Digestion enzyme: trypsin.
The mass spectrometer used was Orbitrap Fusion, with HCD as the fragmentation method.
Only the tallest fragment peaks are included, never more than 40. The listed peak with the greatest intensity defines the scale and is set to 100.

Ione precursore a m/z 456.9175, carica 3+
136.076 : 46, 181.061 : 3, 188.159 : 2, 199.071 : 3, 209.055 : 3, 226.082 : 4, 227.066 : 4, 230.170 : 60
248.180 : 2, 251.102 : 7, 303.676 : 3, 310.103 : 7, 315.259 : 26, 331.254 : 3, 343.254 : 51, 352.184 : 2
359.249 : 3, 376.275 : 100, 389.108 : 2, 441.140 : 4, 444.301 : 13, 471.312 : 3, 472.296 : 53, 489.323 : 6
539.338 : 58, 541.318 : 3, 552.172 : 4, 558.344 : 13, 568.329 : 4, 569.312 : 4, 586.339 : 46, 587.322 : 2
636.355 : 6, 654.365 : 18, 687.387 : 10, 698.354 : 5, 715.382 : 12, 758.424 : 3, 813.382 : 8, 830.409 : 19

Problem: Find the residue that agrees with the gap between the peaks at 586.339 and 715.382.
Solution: Between the peaks lies a gap of 129.043, matching glutamate (E), for which the residue mass is 129.043.

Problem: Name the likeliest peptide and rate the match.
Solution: [TMT6plex]-IENEDYK[TMT6plex]
Est. probability: 99%

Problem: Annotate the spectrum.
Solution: imm Y (136.08) | intact tag (230.17) | a1+ (315.26) | b1+ (343.25) | y1-NH3+ (359.25) | y1+ (376.28) | a2+ (444.30) | b2+ (472.30) | y2+ (539.34) | a3+ (558.34) | b3-H2O+ (568.33) | b3-NH3+ (569.31) | b3+ (586.34) | y3-H2O+ (636.36) | y3+ (654.37) | a4+ (687.39) | b4-NH3+ (698.35) | b4+ (715.38) | b5-NH3+ (813.38) | b5+ (830.41)

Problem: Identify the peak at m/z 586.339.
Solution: m/z 586.339 is identified as b3+, representing the first 3 residues (IEN), charge 1+.

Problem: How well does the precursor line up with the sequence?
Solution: That is an error of -2.3 ppm, since the calculated m/z is 456.9186.

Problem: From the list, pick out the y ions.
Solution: y1, y2 and y3.